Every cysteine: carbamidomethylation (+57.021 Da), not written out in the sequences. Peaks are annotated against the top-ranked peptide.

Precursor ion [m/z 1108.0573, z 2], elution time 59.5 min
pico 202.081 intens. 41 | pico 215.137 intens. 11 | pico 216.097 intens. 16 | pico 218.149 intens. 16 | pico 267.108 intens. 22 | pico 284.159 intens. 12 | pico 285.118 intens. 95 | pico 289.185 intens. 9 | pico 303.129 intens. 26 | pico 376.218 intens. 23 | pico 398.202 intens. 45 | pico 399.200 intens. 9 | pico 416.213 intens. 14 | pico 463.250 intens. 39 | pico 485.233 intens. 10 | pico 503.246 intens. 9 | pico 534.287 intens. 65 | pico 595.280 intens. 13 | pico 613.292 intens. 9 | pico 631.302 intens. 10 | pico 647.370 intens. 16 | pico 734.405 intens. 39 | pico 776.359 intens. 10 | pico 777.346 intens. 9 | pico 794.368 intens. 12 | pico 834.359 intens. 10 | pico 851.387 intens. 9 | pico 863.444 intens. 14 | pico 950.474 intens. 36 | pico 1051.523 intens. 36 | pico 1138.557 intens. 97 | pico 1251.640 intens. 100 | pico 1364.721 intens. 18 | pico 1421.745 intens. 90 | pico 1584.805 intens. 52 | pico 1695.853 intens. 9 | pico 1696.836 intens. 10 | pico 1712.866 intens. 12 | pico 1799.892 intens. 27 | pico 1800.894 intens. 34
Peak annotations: y2+ 218.149; y3+ 289.185; y4+ 376.218; y5+ 463.250; y6+ 534.287; y7+ 647.370; y8+ 734.405; y9+ 863.444; y10+ 950.474; y11+ 1051.523; y12+ 1138.557; y13+ 1251.640; y14+ 1364.721; y15+ 1421.745; y16+ 1584.805; y17+ 1712.866; y18+ 1799.892; b2+ 202.081; b3+ 303.129; b4+ 416.213; b5+ 503.246; b6+ 631.302; b7+ 794.368; b8+ 851.387; b3-H2O+ 285.118; b4-H2O+ 398.202; b5-H2O+ 485.233; b6-H2O+ 613.292; b7-H2O+ 776.359; b7-NH3+ 777.346; b8-NH3+ 834.359; int. TL 215.137; int. SQ 216.097; y18+ isotope 1800.894
Interpretation: NSTLSQYGILSTSESIASSAAK
Est. probability: 99%
Chemical formula: C93H155N25O37
Calculated mass: 2214.1016 Da
Share of listed intensity explained: 93%
Backbone bonds with an ion: 19 of 21
Protein's organism: Phaeodactylum tricornutum
Observed mass: 2214.100 Da

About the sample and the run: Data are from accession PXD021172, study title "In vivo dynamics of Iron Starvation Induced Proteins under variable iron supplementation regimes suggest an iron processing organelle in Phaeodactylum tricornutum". The sample under study is from Phaeodactylum tricornutum. Conditions of this sample: material: cells. The proteins underwent trypsin digestion. For these measurements the instrument was Q Exactive Plus.